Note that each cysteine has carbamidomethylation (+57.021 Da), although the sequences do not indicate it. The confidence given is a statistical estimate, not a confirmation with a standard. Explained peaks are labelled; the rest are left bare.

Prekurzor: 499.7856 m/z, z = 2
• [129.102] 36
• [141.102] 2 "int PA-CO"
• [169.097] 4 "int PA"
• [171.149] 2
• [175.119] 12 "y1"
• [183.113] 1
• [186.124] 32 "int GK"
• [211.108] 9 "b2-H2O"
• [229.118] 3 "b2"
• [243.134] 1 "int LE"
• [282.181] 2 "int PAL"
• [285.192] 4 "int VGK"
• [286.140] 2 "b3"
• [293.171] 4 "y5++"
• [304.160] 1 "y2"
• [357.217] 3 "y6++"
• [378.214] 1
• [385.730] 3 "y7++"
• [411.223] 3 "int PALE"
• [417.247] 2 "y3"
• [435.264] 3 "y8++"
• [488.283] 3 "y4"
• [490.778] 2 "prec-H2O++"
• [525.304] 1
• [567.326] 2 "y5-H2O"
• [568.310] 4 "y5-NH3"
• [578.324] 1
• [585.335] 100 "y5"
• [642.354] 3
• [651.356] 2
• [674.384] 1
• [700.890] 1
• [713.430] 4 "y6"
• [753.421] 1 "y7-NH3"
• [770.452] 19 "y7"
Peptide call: [Acetyl]-SVGKPALER
Reliability: secure
Other possibilities: -
Modifications: acetylation on the N-terminus | Molecular formula: C43H75N13O14 | Theoretical neutral mass: 997.5556 Da | Mass error: +1.0 ppm | Intensity explained: 82% | Protein: Dipeptidyl peptidase 3 (DPP3, Q9NY33) | Taxon: Homo sapiens | Order taken from the database: none

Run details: Sample origin: Homo sapiens. Cleavage enzyme: trypsin. Method used for fragmentation: HCD.